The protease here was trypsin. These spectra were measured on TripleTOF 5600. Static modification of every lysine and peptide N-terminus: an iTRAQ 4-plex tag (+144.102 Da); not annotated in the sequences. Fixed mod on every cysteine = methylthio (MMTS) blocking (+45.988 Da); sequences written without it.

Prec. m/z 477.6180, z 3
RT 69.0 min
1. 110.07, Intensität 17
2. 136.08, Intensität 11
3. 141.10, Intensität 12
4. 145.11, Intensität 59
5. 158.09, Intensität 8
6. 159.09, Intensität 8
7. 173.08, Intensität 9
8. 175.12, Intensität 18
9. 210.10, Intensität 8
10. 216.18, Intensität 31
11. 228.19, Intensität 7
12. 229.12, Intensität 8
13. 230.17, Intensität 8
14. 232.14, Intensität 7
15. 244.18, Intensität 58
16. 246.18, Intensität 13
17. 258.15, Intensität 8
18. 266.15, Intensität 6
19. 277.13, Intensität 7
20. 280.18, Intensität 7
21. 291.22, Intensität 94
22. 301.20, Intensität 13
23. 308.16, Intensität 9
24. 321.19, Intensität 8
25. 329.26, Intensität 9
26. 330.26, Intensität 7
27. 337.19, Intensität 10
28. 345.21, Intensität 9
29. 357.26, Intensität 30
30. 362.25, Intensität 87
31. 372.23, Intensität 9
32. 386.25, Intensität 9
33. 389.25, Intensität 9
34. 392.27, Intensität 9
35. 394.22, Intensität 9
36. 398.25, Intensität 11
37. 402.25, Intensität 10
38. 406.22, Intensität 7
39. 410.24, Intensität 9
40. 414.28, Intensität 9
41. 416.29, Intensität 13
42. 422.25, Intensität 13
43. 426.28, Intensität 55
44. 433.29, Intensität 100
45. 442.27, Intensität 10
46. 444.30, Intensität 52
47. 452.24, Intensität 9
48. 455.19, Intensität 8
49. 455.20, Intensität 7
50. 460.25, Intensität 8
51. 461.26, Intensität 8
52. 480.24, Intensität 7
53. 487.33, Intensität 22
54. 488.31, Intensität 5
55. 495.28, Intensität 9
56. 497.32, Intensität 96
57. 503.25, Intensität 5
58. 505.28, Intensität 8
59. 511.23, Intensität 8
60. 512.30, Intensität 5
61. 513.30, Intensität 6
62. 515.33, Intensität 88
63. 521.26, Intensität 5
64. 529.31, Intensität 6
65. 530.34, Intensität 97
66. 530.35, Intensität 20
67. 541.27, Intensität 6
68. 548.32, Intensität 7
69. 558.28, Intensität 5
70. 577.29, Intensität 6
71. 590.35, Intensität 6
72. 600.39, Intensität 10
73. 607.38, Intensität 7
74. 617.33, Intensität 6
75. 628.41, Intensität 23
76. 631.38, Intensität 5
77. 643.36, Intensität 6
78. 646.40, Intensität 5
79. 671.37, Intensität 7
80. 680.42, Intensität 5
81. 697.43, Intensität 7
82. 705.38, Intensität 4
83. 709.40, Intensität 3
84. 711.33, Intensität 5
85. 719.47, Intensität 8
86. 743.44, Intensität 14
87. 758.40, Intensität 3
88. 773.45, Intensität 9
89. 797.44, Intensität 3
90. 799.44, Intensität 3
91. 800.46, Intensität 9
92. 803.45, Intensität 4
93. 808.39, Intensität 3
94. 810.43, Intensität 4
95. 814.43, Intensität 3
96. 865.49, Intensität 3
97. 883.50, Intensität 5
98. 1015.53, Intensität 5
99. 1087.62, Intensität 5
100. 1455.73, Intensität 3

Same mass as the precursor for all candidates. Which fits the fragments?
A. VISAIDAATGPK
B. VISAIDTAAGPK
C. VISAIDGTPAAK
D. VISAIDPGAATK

Pick C, VISAIDGTPAAK. Matched b and y ions stand at 8 for A, 8 for B, 12 for C and 9 for D.

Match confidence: 99%
Annotation: a1 216.18, int. ID 229.12, b1 244.18, y1 291.22, a2 329.26, b2 357.26, y2 362.25, b3-H2O 426.28, y3 433.29, b3 444.30, b4-H2O 497.32, b4 515.33, y4 530.34, b5 628.41, b6 743.44, b7 800.46, y7 803.45, b8-H2O 883.50